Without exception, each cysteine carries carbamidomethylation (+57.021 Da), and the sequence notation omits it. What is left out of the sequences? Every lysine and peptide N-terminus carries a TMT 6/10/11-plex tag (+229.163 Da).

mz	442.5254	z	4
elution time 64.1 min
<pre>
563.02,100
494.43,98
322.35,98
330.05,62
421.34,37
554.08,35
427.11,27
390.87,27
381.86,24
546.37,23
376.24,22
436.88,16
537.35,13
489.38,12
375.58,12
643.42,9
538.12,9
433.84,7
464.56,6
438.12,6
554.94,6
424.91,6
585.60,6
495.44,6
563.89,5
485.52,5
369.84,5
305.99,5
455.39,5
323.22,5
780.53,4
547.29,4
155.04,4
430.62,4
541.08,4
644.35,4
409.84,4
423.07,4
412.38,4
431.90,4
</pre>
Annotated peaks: 376.24 (y1 +K); 489.38 (y2 +I); 546.37 (y3 +G); 643.42 (y4 +P); 322.35 (y4^2+); 780.53 (y5 +H); 390.87 (y5^2+); 436.88 (b3^2+ +RKE); 494.43 (b4^2+ +D); 330.05 (b4^3+); 563.02 (b5^2+ +H); 375.58 (b5^3+); 427.11 (b7^3+ +PG); 554.08 (b5-H2O^2+); 547.29 (y3 M+1); 644.35 (y4 M+1)
Putative peptide: RKEDHPGIK (0.99)
Chemical formula: C70[13C]12H138N19[15N]3O20
Mass error: -2.6 ppm
Intensity explained: 75%
Bonds covered: 6 of 8
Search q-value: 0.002
Source protein: Glutathione S-transferase omega-1 (Gsto1, Q9Z339)
Location: 135-143
Taxon: Rattus norvegicus
Neutral mass: 1766.072 Da
Residues whose order the peaks leave open: R1-E3

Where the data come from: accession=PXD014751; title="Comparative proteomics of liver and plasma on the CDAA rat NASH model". The biological material was derived from Rattus norvegicus. Enzyme: trypsin. Spectra were recorded on Orbitrap Fusion Lumos using CID fragmentation. Fragment tolerance: 0.5 m/z.